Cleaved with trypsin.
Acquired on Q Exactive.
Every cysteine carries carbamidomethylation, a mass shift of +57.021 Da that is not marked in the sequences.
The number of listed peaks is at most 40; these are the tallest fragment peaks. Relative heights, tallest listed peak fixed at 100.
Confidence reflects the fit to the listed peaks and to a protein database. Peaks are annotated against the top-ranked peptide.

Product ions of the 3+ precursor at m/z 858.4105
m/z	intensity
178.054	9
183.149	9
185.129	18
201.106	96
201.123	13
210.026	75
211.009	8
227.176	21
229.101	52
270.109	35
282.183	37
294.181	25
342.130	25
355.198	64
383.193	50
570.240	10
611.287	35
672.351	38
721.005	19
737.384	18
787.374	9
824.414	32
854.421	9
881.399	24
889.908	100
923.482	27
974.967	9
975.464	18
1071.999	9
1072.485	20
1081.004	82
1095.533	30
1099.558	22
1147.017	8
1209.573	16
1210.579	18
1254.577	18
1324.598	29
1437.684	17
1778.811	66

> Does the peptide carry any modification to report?
None.

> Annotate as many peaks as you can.
b2: 185.129
int PM-CO: 201.106
int PM: 229.101
int PDG: 270.109
b3: 282.183
y2: 294.181
int PED: 342.130
int PDGL: 383.193
int PEDID: 570.240
int PMPDGL: 611.287
y6: 737.384
y7: 824.414
y16-NH3++: 881.399
y16++: 889.908
y8: 923.482
y18++: 974.967
y18++ M+1: 975.464
y20-H2O++: 1071.999
y20-NH3++: 1072.485
y20++: 1081.004
y10: 1095.533
y11: 1209.573
y11 M+1: 1210.579
y12: 1324.598
y13: 1437.684
y16: 1778.811

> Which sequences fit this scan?
ALPMPDGLPEDIDNGDVSAKDEFK
Assignment confidence: 99%

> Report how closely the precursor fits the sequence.
Theory gives m/z 858.4074; the error is then +3.6 ppm.